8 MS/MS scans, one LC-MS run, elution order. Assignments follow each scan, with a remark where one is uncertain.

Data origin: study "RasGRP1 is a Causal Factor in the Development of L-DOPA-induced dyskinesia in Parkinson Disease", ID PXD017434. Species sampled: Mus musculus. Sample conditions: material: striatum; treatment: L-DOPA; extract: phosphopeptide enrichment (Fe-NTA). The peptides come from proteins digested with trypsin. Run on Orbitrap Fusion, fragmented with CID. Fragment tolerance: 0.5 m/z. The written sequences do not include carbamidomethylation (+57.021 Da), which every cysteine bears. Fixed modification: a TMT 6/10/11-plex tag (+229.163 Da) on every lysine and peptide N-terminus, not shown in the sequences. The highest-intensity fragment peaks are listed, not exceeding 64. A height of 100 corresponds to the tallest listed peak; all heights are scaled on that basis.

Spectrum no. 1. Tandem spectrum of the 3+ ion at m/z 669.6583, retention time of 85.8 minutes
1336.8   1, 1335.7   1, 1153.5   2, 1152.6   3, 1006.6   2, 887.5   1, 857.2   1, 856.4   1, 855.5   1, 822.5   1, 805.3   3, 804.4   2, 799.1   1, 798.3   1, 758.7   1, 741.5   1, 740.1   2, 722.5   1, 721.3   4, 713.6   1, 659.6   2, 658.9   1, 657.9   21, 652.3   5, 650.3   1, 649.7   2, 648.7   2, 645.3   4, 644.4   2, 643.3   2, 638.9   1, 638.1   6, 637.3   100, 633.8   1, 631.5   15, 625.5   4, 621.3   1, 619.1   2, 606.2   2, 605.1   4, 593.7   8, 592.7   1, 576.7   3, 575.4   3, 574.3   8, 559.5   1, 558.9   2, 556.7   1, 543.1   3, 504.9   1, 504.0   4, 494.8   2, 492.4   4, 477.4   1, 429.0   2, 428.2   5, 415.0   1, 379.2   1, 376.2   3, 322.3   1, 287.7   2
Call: GGS[Phospho]PLTTTQGGS[Phospho]PTK, 95%
Interpreted peaks:
y1+ +K 376.2
y3+ +PT 574.3
y6++ +GGS[Phospho] 428.2
y7++ +Q 492.4
y8++ +T 543.1
y9++ +T 593.7
b5+ 721.3
b9+ 1152.6
b9++ 576.7
y4-H3PO4+ 643.3
parent-H3PO4+++ 637.3
y3+ iso1 575.4
b9+ iso1 1153.5

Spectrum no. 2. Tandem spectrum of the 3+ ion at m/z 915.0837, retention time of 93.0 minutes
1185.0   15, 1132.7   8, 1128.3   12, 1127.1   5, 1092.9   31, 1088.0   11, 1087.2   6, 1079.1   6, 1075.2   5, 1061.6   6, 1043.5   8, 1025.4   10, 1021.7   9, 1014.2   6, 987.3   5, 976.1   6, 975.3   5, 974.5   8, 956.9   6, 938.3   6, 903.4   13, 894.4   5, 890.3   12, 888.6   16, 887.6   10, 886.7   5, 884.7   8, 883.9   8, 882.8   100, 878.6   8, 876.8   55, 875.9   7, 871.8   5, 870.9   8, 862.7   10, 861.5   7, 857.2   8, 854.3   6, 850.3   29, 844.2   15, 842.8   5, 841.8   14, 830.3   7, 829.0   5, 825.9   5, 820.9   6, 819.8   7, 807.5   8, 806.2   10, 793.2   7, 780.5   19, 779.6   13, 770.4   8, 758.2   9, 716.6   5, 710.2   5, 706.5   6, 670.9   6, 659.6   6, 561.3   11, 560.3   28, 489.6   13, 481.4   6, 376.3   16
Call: NHPGS[Phospho]DTS[Phospho]PEAEASSGGGGVALK, 60%; NHPGSDT[Phospho]S[Phospho]PEAEASSGGGGVALK, 30%; NHPGS[Phospho]DT[Phospho]SPEAEASSGGGGVALK, 5%
These differ only in where the modification sits.
Interpreted peaks for the leading candidate:
y1+ +K 376.3
y2+ +L 489.6
y3+ +A 560.3
y4+ +V 659.6
y5+ +G 716.6
y8+ +GGG 887.6
y9+ +S 974.5
y10+ +S 1061.6
y11+ +A 1132.7
b2+ +NH 481.4
b12++ 806.2
b13++ +A 841.8
b20++ 1092.9
b21++ +A 1128.3
b21-H3PO4++ 1079.1
parent-H3PO4+++ 882.8
y3+ iso1 561.3

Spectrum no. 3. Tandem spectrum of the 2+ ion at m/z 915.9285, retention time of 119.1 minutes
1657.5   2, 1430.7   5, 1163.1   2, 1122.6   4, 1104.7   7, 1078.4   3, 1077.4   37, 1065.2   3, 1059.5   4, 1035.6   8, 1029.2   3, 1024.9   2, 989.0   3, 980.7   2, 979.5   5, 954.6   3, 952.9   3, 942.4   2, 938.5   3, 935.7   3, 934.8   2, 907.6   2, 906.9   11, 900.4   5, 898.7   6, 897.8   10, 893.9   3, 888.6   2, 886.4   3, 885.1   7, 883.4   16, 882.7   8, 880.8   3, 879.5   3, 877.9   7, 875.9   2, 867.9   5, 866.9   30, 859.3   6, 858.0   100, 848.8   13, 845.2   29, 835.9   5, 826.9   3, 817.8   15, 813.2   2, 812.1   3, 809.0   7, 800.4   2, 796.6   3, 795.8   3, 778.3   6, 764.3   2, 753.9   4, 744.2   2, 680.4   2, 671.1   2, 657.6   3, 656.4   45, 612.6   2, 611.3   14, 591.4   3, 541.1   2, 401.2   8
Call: LETT[Phospho]PTTS[Phospho]PLPER, 85%; LET[Phospho]TPTTS[Phospho]PLPER, 10%
These differ only in where the modification sits.
Interpreted peaks for the leading candidate:
y3+ +PER 401.2
y5+ +PL 611.3
y6+ +S[Phospho] 778.3
y7+ +T 879.5
y9+ +PT 1077.4
b10+ 1430.7
y6-H3PO4+ 680.4
y9-H3PO4+ 979.5
y9-H2O+ 1059.5
b4-H3PO4+ 656.4
b7-H2O+ 1035.6
b8-H3PO4+ 1122.6
parent-H3PO4++ 866.9
parent-H2O++ 906.9
y9+ iso1 1078.4

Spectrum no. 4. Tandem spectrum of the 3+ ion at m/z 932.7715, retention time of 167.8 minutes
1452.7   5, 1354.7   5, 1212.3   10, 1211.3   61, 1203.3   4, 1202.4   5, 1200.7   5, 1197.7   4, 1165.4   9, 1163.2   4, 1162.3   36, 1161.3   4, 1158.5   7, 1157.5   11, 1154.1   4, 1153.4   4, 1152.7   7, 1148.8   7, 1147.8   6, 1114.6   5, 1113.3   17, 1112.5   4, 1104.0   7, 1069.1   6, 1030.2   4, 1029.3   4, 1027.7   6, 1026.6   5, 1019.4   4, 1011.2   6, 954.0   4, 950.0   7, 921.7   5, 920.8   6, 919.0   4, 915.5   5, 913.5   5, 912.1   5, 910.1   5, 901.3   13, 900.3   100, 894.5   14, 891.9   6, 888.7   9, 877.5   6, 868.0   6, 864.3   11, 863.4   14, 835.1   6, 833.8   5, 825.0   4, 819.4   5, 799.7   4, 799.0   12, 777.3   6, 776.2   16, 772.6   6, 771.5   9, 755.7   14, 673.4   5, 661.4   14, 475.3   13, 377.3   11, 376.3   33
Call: VAELEEEQS[Phospho]QGSSSYSDWVK, 70%; VAELEEEQSQGS[Phospho]SSYSDWVK, 25%
These differ only in where the modification sits.
Interpreted peaks for the leading candidate:
y1+ +K 376.3
y2+ +V 475.3
y3+ +W 661.4
y5+ +SD 863.4
y6+ +Y 1026.6
y8+ +SS 1200.7
b8+ 1157.5
b10+ +S[Phospho]Q 1452.7
b11++ +G 755.7
b12++ +S 799.0
b19++ 1211.3
b17-H3PO4++ 1019.4
b18-H3PO4++ 1112.5
b19-H3PO4++ 1162.3
y12-H3PO4++ or b5+ 771.5
parent-H3PO4+++ 900.3
y1+ iso1 377.3
b8+ iso1 1158.5

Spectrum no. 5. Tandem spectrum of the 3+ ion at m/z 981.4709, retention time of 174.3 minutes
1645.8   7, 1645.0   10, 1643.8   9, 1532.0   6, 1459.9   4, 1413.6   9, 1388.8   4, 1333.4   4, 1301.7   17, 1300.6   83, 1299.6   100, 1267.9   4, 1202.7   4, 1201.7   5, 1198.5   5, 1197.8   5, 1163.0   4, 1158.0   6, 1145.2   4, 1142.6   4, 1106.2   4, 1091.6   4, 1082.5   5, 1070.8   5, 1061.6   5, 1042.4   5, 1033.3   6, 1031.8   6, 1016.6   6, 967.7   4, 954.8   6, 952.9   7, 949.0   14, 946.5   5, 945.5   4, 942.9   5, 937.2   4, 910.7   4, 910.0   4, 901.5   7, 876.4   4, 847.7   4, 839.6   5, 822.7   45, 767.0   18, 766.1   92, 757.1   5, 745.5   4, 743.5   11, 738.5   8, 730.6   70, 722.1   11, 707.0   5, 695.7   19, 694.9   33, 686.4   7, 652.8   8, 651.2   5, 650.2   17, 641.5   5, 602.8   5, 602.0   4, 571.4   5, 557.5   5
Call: EPTSVSDSENIAAIPS[Phospho]PVTS[Phospho]PVLSR, 70%; EPTSVSDSENIAAIPS[Phospho]PVTSPVLS[Phospho]R, 15%
These differ only in where the modification sits.
Interpreted peaks for the leading candidate:
y5+ 571.4
y6+ +S[Phospho] 738.5
y7+ +T 839.6
y11+ 1299.6
y11++ 650.2
y12++ +I 707.0
b3+ +EPT 557.5
b5+ +SV 743.5
b7+ +SD 945.5
b11+ 1388.8
b11++ 694.9
b12+ +A 1459.9
b12++ 730.6
b13++ +A 766.1
b14+ +I 1643.8
b14++ 822.7
y11-H3PO4+ 1201.7
parent-H3PO4+++ 949.0
y11+ iso1 1300.6
b14+ iso1 1645.0

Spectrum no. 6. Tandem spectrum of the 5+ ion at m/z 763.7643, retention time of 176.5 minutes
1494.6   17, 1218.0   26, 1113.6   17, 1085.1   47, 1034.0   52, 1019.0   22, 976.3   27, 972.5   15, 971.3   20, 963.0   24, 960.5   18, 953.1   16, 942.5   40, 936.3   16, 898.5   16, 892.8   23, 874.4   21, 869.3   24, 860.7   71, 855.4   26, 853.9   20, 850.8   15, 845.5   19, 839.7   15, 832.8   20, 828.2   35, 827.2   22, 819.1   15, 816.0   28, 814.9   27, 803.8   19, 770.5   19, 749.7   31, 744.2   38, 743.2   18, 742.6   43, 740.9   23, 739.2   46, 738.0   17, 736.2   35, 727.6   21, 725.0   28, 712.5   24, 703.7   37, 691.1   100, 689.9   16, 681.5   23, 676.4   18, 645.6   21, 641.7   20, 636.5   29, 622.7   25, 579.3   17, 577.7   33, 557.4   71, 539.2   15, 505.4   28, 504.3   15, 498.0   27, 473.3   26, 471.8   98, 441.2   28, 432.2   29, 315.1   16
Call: GPSPLVTMTPAVPAVTPVDEESS[Phospho]DGEPDQEAVQR, 35%; GPSPLVTMTPAVPAVTPVDEES[Phospho]SDGEPDQEAVQR, 30%; GPSPLVTMTPAVPAVT[Phospho]PVDEESSDGEPDQEAVQR, 20%
These differ only in where the modification sits.
Interpreted peaks for the leading candidate:
y4+ 473.3
y7+ +DQE 845.5
y8+ +P 942.5
y8++ 471.8
y18++ 1034.0
y22++ 1218.0
b5+ 681.5
b9+ 1113.6
b9++ 557.4
b12++ +PAV 691.1
b28-H3PO4++ 1494.6
parent-H3PO4^5 744.2

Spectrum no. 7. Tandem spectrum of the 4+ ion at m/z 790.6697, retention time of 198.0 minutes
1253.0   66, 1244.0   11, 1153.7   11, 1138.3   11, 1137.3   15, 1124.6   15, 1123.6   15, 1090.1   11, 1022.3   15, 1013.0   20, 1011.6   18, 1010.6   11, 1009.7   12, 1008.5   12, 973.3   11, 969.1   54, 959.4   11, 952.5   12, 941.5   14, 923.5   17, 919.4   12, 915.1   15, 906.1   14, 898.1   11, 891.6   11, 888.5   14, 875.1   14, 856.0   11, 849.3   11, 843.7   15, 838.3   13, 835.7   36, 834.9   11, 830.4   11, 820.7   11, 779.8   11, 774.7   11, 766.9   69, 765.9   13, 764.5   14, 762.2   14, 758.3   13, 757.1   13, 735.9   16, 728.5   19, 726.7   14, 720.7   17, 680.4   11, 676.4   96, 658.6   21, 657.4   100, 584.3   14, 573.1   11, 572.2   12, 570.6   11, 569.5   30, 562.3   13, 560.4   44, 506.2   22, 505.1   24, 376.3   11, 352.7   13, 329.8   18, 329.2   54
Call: VASS[Phospho]VEQLNIIEDEVSQPLAAPPSK, 50%; VAS[Phospho]SVEQLNIIEDEVSQPLAAPPSK, 50%
These differ only in where the modification sits.
Interpreted peaks for the leading candidate:
y1+ +K 376.3
y3+ +PS 560.4
y4+ +P 657.4
y5+ +A 728.5
y8+ +PLA 1009.7
y9++ +Q 569.5
y14++ 849.3
b8+ 1123.6
b18++ 1124.6
b1+ or y4++ 329.2
y4+ iso1 658.6

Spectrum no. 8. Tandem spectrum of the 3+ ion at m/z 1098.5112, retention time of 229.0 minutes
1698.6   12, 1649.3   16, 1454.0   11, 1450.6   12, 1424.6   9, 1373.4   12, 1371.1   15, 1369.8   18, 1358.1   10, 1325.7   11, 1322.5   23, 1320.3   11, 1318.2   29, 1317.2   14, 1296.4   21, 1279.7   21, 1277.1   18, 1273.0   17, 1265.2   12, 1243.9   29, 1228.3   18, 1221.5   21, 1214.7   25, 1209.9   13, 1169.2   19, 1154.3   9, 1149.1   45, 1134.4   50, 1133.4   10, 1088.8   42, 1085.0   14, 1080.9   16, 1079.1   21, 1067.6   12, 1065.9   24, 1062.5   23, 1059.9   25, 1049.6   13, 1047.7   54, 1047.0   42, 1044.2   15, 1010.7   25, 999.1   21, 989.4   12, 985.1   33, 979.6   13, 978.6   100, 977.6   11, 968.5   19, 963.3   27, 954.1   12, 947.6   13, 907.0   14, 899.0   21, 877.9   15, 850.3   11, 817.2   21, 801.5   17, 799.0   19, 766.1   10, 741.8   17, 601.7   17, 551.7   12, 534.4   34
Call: ES[Phospho]ETFSDSS[Phospho]PIEIIDEFPTFVSAK, 20%; ESETFS[Phospho]DSS[Phospho]PIEIIDEFPTFVSAK, 15%; ESET[Phospho]FSDSS[Phospho]PIEIIDEFPTFVSAK, 15%; ESETFSDS[Phospho]S[Phospho]PIEIIDEFPTFVSAK, 10%; another sequence or form, 40%
These differ only in where the modification sits.
Interpreted peaks for the leading candidate:
y3+ +SAK 534.4
y7+ 978.6
y10+ +DEF 1369.8
y21++ 1320.3
b12+ 1698.6
b14++ +II 963.3
b16++ +DE 1085.0
b14-H2O++ 954.1
b23-H2O++ 1450.6
parent-H3PO4+++ 1065.9
y7+ iso1 979.6